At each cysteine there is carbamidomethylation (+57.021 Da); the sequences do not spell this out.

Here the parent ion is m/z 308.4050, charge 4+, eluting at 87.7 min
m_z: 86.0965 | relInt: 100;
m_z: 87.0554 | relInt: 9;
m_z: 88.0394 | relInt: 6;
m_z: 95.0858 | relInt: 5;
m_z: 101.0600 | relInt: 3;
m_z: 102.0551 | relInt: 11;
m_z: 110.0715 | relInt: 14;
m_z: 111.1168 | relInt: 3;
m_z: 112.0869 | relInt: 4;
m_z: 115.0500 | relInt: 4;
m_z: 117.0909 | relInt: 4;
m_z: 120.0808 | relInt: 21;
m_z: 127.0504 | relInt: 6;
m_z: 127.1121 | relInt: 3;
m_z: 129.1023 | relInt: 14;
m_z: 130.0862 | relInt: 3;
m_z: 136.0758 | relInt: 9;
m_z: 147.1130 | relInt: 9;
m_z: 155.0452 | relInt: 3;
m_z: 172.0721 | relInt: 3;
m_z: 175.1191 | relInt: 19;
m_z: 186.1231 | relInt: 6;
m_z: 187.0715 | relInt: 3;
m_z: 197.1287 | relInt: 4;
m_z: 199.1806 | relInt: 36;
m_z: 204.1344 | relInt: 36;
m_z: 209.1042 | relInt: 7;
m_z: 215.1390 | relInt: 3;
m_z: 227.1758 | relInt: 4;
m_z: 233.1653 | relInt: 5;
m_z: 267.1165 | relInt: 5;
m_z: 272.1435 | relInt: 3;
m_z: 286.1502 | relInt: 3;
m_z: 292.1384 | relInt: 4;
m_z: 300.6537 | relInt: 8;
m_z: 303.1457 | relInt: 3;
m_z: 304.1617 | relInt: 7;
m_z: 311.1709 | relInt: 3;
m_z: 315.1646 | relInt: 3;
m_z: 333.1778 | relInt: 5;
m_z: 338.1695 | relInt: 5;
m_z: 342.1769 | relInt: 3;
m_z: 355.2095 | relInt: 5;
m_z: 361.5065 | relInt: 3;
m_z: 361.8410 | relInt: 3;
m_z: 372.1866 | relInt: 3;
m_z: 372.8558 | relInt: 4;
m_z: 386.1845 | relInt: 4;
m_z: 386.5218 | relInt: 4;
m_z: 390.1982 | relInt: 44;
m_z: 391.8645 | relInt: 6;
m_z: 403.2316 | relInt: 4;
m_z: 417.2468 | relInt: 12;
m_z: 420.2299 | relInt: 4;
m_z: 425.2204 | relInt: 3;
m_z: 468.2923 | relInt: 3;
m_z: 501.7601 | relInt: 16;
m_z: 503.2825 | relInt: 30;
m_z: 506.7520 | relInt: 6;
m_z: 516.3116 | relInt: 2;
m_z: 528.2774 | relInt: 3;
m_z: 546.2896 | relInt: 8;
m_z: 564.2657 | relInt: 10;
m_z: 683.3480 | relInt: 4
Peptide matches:
* GGNYRHELER (prob. 99%)
Modified residues: none
Theoretical neutral mass: 1229.5901 Da
Matched intensity: 41%
Neutral mass: 1229.591 Da
Fragment assignments:
175.1191  y1
304.1617  y2
417.2468  y3
546.2896  y4
683.3480  y5
342.1769  y5++
420.2299  y6++
501.7601  y7++
372.8558  y8+++
391.8645  y9+++
115.0500  b2
286.1502  y2-H2O
528.2774  y4-H2O
87.0554  a2
86.0965  Imm-L/I
102.0551  Imm-E
110.0715  Imm-H
112.0869  Imm-R-NH3
136.0758  Imm-Y

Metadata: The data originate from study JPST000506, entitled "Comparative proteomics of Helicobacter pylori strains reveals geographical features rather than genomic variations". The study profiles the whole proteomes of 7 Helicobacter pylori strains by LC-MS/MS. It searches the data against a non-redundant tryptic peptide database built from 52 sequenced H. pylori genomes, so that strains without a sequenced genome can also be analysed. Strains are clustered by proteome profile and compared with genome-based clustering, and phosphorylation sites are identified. The protease here was trypsin.